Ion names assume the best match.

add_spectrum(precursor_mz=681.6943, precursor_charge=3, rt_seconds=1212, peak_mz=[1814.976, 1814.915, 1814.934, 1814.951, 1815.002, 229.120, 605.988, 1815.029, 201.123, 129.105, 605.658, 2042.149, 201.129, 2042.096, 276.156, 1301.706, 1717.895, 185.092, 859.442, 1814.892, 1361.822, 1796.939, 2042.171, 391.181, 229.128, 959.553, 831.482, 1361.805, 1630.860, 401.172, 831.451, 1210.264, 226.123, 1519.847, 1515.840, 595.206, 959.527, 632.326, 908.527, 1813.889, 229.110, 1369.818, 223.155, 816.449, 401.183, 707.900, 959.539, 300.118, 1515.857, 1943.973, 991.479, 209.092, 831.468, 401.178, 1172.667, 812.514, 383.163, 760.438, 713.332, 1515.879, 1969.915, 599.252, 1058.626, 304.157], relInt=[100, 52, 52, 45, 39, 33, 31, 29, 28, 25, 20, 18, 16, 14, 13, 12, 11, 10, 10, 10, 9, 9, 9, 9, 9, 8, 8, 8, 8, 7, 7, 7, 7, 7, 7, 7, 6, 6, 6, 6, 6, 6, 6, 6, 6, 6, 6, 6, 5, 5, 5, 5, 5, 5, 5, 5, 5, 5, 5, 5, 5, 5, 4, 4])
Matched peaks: [(1814.951, "y16"), (229.120, "b2"), (605.988, "y16^3+ M+1"), (201.123, "a2"), (605.658, "y16^3+"), (276.156, "y2"), (1301.706, "y11"), (1717.895, "y15"), (859.442, "y15^2+"), (1796.939, "y16-H2O"), (391.181, "y3"), (959.553, "y8"), (1630.860, "y14"), (401.172, "PSDT internal"), (831.451, "y7"), (1515.840, "y13"), (632.326, "y5"), (707.900, "y12^2+"), (300.118, "PSD internal"), (1943.973, "y17"), (1172.667, "y10"), (1058.626, "y9")]
Possible sequences: {"VEPSDTIENVKAKIQDKE": "very high"}
Chemical formula: C87H147N23O33; Calculated mass: 2042.0532 Da; Precursor error: +3.9 ppm; Backbone bonds with an ion: 14 of 17; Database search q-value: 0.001; Observed mass: 2042.061 Da

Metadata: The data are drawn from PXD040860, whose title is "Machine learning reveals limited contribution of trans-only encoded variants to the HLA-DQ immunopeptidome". Source organism: Homo sapiens. Sample details: run type: fraction series; strain: IHW09100; material: HLA-homozygous B lymphoblastoid cells; medium: RPMI with 15% fetal bovine serum and sodium pyruvate; extract: HLA-DQ-bound peptides (SPVL3 antibody affinity eluate); fraction: RP-HPLC fraction 20. Digestion enzyme: none used. MS used: TripleTOF 5600.